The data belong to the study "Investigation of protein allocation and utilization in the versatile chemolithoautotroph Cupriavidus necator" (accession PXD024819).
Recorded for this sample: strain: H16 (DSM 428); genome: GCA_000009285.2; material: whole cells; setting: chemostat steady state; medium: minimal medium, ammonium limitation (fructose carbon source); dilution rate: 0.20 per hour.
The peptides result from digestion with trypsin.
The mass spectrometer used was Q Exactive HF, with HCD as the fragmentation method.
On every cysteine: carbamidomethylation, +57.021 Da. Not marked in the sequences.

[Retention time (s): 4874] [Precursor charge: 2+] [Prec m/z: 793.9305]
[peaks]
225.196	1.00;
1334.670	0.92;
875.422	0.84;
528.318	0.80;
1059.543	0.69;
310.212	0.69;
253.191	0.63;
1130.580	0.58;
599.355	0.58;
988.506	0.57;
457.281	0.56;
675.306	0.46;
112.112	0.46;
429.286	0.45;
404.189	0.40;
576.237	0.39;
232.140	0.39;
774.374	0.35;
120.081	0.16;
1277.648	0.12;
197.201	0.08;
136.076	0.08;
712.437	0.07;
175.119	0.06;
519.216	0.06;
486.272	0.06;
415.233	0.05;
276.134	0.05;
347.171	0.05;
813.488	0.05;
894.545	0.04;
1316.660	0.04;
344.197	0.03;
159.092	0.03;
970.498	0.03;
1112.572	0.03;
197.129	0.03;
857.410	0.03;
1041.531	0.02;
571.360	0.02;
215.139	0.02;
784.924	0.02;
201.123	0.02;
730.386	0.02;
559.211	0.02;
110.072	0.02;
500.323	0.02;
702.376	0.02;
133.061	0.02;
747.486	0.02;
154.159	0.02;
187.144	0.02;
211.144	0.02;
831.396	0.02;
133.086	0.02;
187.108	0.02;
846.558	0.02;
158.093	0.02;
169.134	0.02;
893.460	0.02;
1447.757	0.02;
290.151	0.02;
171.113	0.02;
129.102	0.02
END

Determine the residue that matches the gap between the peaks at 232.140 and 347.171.
A residue mass of 115.027, that of aspartate (D), matches the observed gap of 115.031.

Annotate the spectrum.
175.119: y1; 232.140: y2; 347.171: y3; 404.189: y4; 519.216: y5; 576.237: y6; 675.306: y7; 774.374: y8; 875.422: y9; 988.506: y10; 1059.543: y11; 1130.580: y12; 1277.648: y13; 1334.670: y14; 1447.757: y15; 253.191: b2; 310.212: b3; 457.281: b4; 528.318: b5; 599.355: b6; 712.437: b7; 813.488: b8; 158.093: y1-NH3; 559.211: y6-NH3; 857.410: y9-H2O; 970.498: y10-H2O; 1041.531: y11-H2O; 1112.572: y12-H2O; 1316.660: y14-H2O; 894.545: b9-H2O; 112.112: a1; 225.196: a2; 429.286: a4; 500.323: a5; 571.360: a6; 784.924: precursor-H2O++; 171.113: int. LG; 187.144: int. LT-CO; 197.129: int. LT-H2O; 201.123: int. TV; 215.139: int. LT; 276.134: int. GFA; 290.151: int. FAA; 120.081: imm(F)

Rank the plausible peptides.
(+26)-ILGFAALTVVGDGDGR
How sure: strong, 90%
Other possibilities: none in contention

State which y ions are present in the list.
y1, y2, y3, y4, y5, y6, y7, y8, y9, y10, y11, y12, y13, y14 and y15.